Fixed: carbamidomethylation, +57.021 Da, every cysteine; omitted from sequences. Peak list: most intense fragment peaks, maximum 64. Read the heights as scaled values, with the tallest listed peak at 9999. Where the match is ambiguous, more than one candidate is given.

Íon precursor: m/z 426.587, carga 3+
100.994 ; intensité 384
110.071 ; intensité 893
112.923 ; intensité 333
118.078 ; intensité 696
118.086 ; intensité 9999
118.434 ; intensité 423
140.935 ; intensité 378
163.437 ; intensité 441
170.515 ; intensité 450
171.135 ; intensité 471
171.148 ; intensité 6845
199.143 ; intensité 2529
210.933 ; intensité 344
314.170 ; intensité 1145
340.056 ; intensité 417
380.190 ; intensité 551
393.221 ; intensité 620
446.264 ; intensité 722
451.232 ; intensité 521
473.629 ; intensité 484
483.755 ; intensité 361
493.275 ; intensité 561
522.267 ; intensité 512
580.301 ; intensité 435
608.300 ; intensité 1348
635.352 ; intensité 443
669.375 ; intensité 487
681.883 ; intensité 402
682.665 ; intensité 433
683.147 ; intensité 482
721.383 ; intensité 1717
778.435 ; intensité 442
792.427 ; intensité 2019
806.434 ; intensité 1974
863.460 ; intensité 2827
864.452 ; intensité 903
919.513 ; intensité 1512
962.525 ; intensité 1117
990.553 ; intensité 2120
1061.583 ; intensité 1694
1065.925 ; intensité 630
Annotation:
118.09  y1
171.15  a2
199.14  b2
990.55  b9
806.43  b7
1061.58  b10
919.51  b8
314.17  b3
110.07  imm H
393.22  HIAA internal
493.28  LIEH internal
380.19  IEH internal
669.38  b6
778.44  a7
Peptide: VVDLIEHIAAVV
Certainty: 99%
Modified residues: none
Molecular formula: C59H100N14O17
Explained intensity: 61%
Backbone bonds with an ion: 8 of 11
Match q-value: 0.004

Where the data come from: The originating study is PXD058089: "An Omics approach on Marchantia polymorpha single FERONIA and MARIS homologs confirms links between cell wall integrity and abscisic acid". Source species: Marchantia polymorpha. Sample conditions: run type: fraction series; material: thallus with rhizoids; pooled conditions: Tak-1, Tak-2, Mpfer-1, Mpmri-1; extract: strong cation exchange fractionation; fraction: SCX fraction 8. Enzymatic digestion was performed using trypsin. Fragmentation by HCD; spectra measured on Q Exactive Plus.